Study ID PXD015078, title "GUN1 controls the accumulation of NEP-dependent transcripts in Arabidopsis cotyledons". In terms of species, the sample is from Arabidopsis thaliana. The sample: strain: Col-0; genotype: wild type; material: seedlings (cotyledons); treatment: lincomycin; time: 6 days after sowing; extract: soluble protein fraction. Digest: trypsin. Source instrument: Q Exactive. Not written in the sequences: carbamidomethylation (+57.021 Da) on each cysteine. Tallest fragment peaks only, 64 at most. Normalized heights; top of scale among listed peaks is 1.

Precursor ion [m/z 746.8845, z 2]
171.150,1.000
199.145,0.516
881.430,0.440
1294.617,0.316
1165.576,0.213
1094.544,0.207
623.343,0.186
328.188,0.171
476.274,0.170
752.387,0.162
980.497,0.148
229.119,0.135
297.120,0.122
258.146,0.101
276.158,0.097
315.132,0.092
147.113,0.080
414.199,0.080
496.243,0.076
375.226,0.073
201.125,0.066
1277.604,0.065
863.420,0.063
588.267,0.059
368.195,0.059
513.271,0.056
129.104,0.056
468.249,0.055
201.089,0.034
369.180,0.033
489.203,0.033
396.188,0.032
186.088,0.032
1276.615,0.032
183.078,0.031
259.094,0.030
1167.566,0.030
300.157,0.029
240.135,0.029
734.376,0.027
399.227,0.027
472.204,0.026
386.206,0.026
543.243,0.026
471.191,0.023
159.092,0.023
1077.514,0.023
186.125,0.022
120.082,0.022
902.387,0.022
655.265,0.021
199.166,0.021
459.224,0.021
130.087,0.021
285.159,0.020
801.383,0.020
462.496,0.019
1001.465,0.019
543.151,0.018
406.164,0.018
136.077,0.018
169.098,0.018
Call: VVEANVEEFTVEK (almost certain, 99%)
Theoretical neutral mass: 1491.7457 Da | Share of listed intensity explained: 89% | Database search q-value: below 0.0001
Matched peaks: imm(F) 120.08; y1-H2O 129.10; y1-NH3 130.09; y1 147.11; a2 171.15; internal EA-H2O 183.08; internal AN 186.09; b2 199.15; internal EA 201.09; internal TV 201.13; internal VE 229.12; y2-H2O 258.15; internal EE 259.09; y2 276.16; internal ANV 285.16; internal EAN-H2O 297.12; internal VEA 300.16; internal EAN 315.13; b3 328.19; y3 375.23; b4 399.23; internal EEF 406.16; internal VEAN 414.20; internal NVEE 472.20; y4 476.27; b5-NH3 496.24; b5 513.27; y5 623.34; y6-H2O 734.38; y6 752.39; y7-H2O 863.42; y7 881.43; y8 980.50; y9-NH3 1077.51; y9 1094.54; y10 1165.58; y11-H2O 1276.62; y11-NH3 1277.60; y11 1294.62